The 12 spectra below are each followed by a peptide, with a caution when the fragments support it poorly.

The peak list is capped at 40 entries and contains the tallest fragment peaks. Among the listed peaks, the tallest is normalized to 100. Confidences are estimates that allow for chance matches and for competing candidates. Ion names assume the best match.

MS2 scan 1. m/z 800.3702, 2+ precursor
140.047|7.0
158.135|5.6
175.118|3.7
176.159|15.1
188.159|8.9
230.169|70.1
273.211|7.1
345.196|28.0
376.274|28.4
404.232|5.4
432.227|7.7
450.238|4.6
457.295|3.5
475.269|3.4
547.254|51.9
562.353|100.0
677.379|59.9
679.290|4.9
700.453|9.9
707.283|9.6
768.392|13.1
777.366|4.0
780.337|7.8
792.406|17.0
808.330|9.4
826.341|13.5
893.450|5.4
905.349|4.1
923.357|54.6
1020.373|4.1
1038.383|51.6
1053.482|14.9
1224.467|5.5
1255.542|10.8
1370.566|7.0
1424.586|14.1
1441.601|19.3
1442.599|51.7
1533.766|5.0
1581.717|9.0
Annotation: 230.169 whole tag, 345.196 b_1, 376.274 y_1, 404.232 a_2, 432.227 b_2, 547.254 b_3, 562.353 y_2, 677.379 y_3, 679.290 a_4, 707.283 b_4, 780.337 a_5, 792.406 y_4, 808.330 b_5, 893.450 y_5, 905.349 b_6-H2O, 923.357 b_6, 1020.373 b_7-H2O, 1038.383 b_7, 1053.482 y_6, 1224.467 b_8, 1255.542 y_8
Candidate sequences:
  (+229.16)-DSDC(+57.02)TN(+0.98)DWK(+229.16) (confidence 0.99)
Molecular formula: C61[13C]8H104N14[15N]2O25S; Matched intensity: 73%; Taxon: Nematostella vectensis; Neutral mass: 1598.726 Da

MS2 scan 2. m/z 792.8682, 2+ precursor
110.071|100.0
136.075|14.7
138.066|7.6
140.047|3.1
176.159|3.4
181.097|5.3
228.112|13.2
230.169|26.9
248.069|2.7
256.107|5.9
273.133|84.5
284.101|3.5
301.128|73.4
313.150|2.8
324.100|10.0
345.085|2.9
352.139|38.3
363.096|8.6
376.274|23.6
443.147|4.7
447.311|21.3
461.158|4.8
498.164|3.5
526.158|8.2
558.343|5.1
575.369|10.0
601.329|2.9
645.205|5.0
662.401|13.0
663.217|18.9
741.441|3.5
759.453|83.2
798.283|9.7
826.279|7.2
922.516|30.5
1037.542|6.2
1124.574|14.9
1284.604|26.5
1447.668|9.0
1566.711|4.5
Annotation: 110.071 H immonium, 136.075 Y immonium, 230.169 whole tag, 248.069 internal C(+57.02)S, 273.133 a_2, 301.128 b_2, 313.150 internal PSQ, 324.100 internal YC(+57.02), 345.085 internal C(+57.02)SD-H2O, 363.096 internal C(+57.02)SD, 376.274 y_1, 443.147 b_3-H2O, 447.311 y_2, 461.158 b_3, 526.158 internal YC(+57.02)SD, 558.343 y_3-NH3, 575.369 y_3, 645.205 b_5-H2O, 662.401 y_4, 663.217 b_5, 741.441 y_5-H2O, 759.453 y_5, 798.283 a_6, 826.279 b_6, 922.516 y_6, 1037.542 y_7, 1124.574 y_8, 1284.604 y_9, 1447.668 y_10
Candidate sequences:
  HYC(+57.02)SDYPSQAK(+229.16) (confidence 0.99)
Molecular formula: C66[13C]4H102N17[15N]O22S; Matched intensity: 87%; Taxon: Nematostella vectensis; Neutral mass: 1583.722 Da

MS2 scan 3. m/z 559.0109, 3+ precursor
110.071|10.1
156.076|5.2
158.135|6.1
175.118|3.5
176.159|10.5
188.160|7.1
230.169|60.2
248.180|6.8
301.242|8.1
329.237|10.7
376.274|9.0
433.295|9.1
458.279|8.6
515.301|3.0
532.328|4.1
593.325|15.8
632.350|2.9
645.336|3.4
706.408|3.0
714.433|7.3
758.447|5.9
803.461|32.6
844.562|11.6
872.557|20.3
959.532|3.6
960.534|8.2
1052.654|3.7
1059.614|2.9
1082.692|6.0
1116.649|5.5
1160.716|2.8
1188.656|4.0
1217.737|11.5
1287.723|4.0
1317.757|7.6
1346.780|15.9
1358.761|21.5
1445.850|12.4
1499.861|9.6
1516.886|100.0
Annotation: 230.169 whole tag, 376.274 y_1, 433.295 y_2, 458.279 b_2, 515.301 b_3, 706.408 y_4, 803.461 y_5, 844.562 a_4, 872.557 b_4, 1160.716 y_6, 1217.737 y_7
Candidate sequences:
  (+229.16)-LN(+0.98)GK(+229.16)PWSGK(+229.16) (confidence 0.98)
Molecular formula: C69[13C]12H130N15[15N]3O19; Matched intensity: 35%; Taxon: Nematostella vectensis; Neutral mass: 1674.011 Da

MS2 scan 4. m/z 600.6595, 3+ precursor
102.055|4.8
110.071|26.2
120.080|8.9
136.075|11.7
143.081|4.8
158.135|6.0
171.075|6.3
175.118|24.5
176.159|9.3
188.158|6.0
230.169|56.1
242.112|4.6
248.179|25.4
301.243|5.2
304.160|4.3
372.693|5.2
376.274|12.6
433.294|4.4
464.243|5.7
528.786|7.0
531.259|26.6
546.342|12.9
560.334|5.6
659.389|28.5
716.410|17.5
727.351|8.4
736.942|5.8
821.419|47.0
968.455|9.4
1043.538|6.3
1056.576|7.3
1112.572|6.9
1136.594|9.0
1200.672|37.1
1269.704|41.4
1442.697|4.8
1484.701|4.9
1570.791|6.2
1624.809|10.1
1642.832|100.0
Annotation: 102.055 E immonium, 230.169 whole tag, 242.112 internal P(+15.99)GA, 372.693 b_5²⁺, 376.274 y_1, 433.294 y_2, 531.259 b_3, 546.342 y_3, 659.389 y_4, 716.410 y_5, 727.351 b_5-NH3, 968.455 b_8-NH3, 1056.576 y_9, 1269.704 y_11
Candidate sequences:
  (+229.16)-GEDGRP(+15.99)GAVGP(+15.99)P(+15.99)GK(+229.16) (confidence 0.70)
Neutral mass: 1798.957 Da

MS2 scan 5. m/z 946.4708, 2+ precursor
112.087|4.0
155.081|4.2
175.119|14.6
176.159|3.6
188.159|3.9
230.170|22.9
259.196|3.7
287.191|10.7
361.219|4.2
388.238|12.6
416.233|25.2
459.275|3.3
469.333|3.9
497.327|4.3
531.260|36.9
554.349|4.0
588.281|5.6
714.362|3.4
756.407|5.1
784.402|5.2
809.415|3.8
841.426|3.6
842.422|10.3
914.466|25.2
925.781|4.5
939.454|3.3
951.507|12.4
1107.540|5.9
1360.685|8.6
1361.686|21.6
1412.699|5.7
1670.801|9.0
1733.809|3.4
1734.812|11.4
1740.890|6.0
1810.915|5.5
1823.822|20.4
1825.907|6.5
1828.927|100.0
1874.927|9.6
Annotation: 112.087 R-NH3 immonium, 175.119 y_1, 230.170 whole tag, 259.196 a_1, 287.191 b_1, 388.238 a_2, 416.233 b_2, 531.260 b_3, 588.281 b_4, 756.407 a_6, 784.402 b_6, 841.426 b_7, 842.422 b_7 iso1, 1412.699 b_14-H2O
Candidate sequences:
  (+229.16)-GEDGPVGPSGPPGPMGPR with an M+2 precursor (confidence 0.80)
Neutral mass: 1890.927 Da (M+2 peak)

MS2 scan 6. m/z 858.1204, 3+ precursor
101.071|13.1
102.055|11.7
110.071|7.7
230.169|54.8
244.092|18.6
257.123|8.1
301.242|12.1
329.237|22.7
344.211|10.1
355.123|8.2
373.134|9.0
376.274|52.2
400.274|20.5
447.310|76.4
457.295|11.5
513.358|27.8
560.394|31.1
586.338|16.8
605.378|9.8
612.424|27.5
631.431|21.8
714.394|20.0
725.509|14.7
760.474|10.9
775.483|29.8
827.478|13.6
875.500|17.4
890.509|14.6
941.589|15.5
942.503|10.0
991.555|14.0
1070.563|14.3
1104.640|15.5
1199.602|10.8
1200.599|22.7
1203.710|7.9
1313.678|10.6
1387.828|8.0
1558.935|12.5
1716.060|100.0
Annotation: 101.071 Q immonium, 102.055 E immonium, 230.169 whole tag, 344.211 b_1, 355.123 internal QDE-H2O, 373.134 internal QDE, 376.274 y_1, 447.310 y_2, 457.295 b_2, 560.394 y_3, 586.338 b_3, 631.431 y_4, 714.394 b_4, 760.474 y_5, 827.478 b_5, 875.500 y_6, 942.503 b_6, 1313.678 b_9
Candidate sequences:
  (+229.16)-NIEQLN(+0.98)EELQQQDEAIAK(+229.16) (confidence 0.65)
  (+229.16)-NIEQLNEELQ(+0.98)QQDEAIAK(+229.16) (confidence 0.10)
  (+229.16)-NIEQLNEELQQ(+0.98)QDEAIAK(+229.16) (confidence 0.10)
  (+229.16)-NIEQLNEELQQQ(+0.98)DEAIAK(+229.16) (confidence 0.05)
Taxon: Nematostella vectensis; Neutral mass: 2571.339 Da

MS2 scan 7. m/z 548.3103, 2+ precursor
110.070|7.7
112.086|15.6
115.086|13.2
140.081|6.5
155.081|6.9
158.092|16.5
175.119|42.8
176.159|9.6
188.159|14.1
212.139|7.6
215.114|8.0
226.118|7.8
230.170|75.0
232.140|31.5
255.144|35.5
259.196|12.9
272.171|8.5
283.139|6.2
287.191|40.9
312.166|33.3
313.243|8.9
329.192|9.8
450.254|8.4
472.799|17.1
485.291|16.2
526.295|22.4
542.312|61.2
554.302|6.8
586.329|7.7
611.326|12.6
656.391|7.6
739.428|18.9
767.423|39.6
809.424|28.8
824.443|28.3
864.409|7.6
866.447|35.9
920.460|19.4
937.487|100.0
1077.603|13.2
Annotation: 112.086 R-NH3 immonium, 155.081 internal GP, 158.092 y_1-NH3, 175.119 y_1, 226.118 internal PQ, 230.170 whole tag, 255.144 y_2-NH3, 259.196 a_1, 272.171 y_2, 283.139 internal GPQ, 287.191 b_1, 312.166 y_3-NH3, 329.192 y_3, 485.291 b_3, 542.312 b_4, 554.302 y_5, 611.326 y_6, 739.428 a_6, 767.423 b_6, 809.424 y_8, 824.443 b_7
Candidate sequences:
  (+229.16)-GPTGPQGPR (confidence 0.99)
Molecular formula: C44[13C]4H79N14[15N]O14; Matched intensity: 60%; Taxon: Nematostella vectensis; Neutral mass: 1094.606 Da

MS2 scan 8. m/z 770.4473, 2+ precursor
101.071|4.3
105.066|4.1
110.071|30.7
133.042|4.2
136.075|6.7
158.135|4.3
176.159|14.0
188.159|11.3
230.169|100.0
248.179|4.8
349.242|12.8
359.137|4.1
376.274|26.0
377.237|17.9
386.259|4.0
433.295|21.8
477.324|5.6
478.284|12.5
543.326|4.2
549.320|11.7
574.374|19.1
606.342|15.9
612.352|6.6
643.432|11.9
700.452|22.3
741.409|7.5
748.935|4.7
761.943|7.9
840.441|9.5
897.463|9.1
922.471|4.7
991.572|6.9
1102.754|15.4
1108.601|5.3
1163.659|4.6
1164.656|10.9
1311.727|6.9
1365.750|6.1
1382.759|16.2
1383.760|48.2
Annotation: 136.075 Y immonium, 230.169 whole tag, 349.242 a_1, 376.274 y_1, 377.237 b_1, 433.295 y_2, 478.284 b_2, 549.320 b_3, 606.342 b_4, 643.432 y_4, 700.452 y_5, 840.441 b_6, 897.463 b_7, 991.572 y_8, 1163.659 y_10
Candidate sequences:
  (+229.16)-FTAGYAGPLGK(+229.16) (confidence 0.75)
Neutral mass: 1538.880 Da

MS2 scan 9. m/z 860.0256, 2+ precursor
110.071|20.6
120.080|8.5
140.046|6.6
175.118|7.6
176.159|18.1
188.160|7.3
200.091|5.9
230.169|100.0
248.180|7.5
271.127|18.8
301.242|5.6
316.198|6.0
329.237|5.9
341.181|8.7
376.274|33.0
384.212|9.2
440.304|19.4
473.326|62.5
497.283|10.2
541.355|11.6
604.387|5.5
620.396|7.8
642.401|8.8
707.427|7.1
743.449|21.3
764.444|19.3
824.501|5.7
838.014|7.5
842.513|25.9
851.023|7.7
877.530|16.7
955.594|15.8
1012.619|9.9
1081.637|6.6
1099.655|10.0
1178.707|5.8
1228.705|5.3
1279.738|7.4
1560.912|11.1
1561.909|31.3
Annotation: 120.080 F immonium, 230.169 whole tag, 376.274 y_1, 440.304 b_2, 473.326 y_2, 541.355 b_3, 620.396 y_3, 642.401 b_4, 707.427 y_4, 743.449 b_5, 764.444 y_5, 824.501 b_6-H2O, 842.513 b_6, 851.023 parent-H2O²⁺, 877.530 y_6, 955.594 b_7, 1012.619 b_8, 1081.637 b_9-H2O, 1099.655 b_9, 1178.707 y_9, 1228.705 b_10-H2O, 1279.738 y_10
Candidate sequences:
  (+229.16)-PLTTTVIGSFPK(+229.16) (confidence 0.99)
Molecular formula: C75[13C]8H137N15[15N]2O21; Matched intensity: 68%; Taxon: Nematostella vectensis; Neutral mass: 1718.037 Da

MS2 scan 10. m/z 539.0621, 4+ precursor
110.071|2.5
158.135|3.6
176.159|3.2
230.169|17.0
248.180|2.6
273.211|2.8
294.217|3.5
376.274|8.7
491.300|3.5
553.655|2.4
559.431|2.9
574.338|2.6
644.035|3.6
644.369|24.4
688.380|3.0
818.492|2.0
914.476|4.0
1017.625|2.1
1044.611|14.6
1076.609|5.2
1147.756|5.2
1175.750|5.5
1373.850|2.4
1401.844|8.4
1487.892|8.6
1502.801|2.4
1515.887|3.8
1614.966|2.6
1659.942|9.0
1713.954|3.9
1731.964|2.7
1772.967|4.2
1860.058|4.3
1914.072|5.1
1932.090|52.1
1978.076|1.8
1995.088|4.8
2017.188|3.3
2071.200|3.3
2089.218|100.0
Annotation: 230.169 whole tag, 294.217 b_1²⁺, 376.274 y_1, 491.300 y_2, 559.431 a_1, 574.338 y_3-CH4SO, 688.380 y_4-CH4SO, 818.492 b_3, 914.476 y_6-CH4SO, 1147.756 a_4, 1175.750 b_4, 1373.850 a_6, 1401.844 b_6, 1487.892 a_7, 1502.801 y_9-CH4SO, 1515.887 b_7, 1713.954 b_9-CH4SO
Candidate sequences:
  (+229.16)-K(+229.16)AC(+57.02)K(+229.16)PENM(+15.99)DK(+229.16) (confidence 0.90)
Molecular formula: C81[13C]16H165N19[15N]4O26S2; Matched intensity: 25%; Taxon: Nematostella vectensis; Neutral mass: 2152.219 Da

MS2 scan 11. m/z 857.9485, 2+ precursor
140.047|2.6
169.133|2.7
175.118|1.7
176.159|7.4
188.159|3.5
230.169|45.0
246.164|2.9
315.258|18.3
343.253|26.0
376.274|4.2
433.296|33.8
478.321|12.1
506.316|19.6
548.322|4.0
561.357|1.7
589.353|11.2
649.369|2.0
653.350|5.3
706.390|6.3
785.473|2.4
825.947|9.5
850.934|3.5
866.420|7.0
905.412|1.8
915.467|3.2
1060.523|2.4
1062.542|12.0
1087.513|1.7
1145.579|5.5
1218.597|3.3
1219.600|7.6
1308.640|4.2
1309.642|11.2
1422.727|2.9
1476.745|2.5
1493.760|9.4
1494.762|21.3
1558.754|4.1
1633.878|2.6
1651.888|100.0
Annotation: 230.169 whole tag, 315.258 a_1, 343.253 b_1, 376.274 y_1, 433.296 y_2, 478.321 a_2, 506.316 b_2, 548.322 y_3, 589.353 b_3-CH4SO, 649.369 y_4, 653.350 b_3, 706.390 y_5, 785.473 b_5-CH4SO, 825.947 parent-CH4SO²⁺, 866.420 y_6, 1062.542 y_8, 1145.579 y_9-CH4SO, 1218.597 b_9-CH4SO, 1308.640 y_10-CH4SO
Candidate sequences:
  (+229.16)-IYM(+15.99)PVC(+57.02)GTDGK(+229.16) (confidence 0.99)
Molecular formula: C69[13C]8H125N15[15N]2O22S2; Matched intensity: 54%; Taxon: Nematostella vectensis; Neutral mass: 1713.882 Da

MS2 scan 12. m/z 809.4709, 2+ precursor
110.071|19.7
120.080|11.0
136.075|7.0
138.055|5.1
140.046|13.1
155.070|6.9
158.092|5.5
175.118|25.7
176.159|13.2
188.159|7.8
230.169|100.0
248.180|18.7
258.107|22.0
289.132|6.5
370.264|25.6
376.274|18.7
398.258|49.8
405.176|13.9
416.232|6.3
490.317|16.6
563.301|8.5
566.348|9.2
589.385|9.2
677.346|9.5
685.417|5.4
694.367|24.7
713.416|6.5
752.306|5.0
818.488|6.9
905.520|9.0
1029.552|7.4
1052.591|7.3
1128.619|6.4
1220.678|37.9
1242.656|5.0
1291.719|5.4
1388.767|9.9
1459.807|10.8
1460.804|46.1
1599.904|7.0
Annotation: 120.080 F immonium, 230.169 whole tag, 370.264 a_2, 376.274 y_1, 398.258 b_2, 490.317 y_2, 566.348 b_4, 589.385 y_3, 685.417 a_5, 713.416 b_5, 818.488 y_6, 905.520 y_7, 1029.552 b_9, 1052.591 y_8, 1128.619 b_10, 1220.678 y_10, 1242.656 b_11, 1291.719 y_11
Candidate sequences:
  (+229.16)-PAPAFSGTAVNK(+229.16) (confidence 0.99)
Molecular formula: C68[13C]8H122N16[15N]2O20; Matched intensity: 53%; Taxon: Nematostella vectensis; Neutral mass: 1616.927 Da

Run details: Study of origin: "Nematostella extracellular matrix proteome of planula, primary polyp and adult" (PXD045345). Source organism: Nematostella vectensis. Cleaved with trypsin. Source instrument: Q Exactive.